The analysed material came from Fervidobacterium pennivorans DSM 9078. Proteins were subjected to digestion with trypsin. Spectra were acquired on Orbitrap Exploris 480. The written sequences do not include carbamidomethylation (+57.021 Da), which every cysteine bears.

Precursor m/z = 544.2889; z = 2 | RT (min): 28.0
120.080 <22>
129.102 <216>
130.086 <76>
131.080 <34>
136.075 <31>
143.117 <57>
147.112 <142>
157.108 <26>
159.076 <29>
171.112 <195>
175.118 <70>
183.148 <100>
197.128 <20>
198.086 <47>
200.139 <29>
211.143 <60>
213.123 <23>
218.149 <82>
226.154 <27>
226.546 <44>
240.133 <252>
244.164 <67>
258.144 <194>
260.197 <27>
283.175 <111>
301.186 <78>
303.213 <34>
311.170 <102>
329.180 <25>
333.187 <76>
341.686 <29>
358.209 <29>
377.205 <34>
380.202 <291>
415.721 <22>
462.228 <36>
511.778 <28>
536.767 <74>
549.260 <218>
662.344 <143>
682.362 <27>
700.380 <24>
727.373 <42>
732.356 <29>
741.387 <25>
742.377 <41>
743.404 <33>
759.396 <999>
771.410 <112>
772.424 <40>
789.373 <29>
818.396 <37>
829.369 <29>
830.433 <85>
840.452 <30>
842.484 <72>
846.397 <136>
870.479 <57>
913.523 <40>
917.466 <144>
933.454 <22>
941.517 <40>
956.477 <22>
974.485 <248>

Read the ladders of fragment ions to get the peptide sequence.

Converting the precursor at m/z 544.2889 (2+) to neutral mass gives 1086.563 Da.

The y series goes from the C-terminus, and its starting value is water plus a proton (19.018):
y1 175.118: +156.100 = R
y3 333.187: +158.069 = a gap that may be A + S, or G + T (this step gives no order)
y4 462.228: +129.041 = E
y5 549.260: +87.032 = S
y6 662.344: +113.084 = L/I
y7 759.396: +97.052 = P
y8 830.433: +71.037 = A
y9 917.466: +87.033 = S
y10 974.485: +57.019 = G
The whole peptide (MH+) lies 113.09 above the last y ion, matching L/I

Here is the b series, read from the N-terminus and starting from a proton (1.007):
b2 171.112: +170.105 = a gap that may be A + V, or G + L/I (this step gives no order)
b3 258.144: +87.032 = S
b4 329.180: +71.036 = A

Result: LGSAPLSE[158.069 Da]R, incomplete where a mass is shown. I and L are not distinguished.

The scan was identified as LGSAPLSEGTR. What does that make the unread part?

GT accounts for the 158.069 gap (calc. 158.069).
Peptide mass: 1086.567 Da (calculated).

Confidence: 99%
Fragment annotation:
  759.396 y7
  380.202 y7^2
  240.133 b3-18
  974.485 y10
  549.260 y5
  171.112 b2
  258.144 b3
  917.466 y9
  662.344 y6
  311.170 b4-18
  183.148 int PL-28
  830.433 y8
  333.187 y3
  175.118 y1
  211.143 int PL
  143.117 a2
  742.377 y7-17
  462.228 y4
  131.080 int SA-28
  159.076 int SA
  157.108 y1-18
  329.180 b4
  741.387 y7-18
  956.477 y10-18
  415.721 y8^2
Likely also present: RWNFQGGPK, 2+, precursor 545.28. Ions: y1 147.112, y2 244.164, y3 301.186, y4 358.209, b5 732.356, b6 789.373, b7 846.397, y8 933.454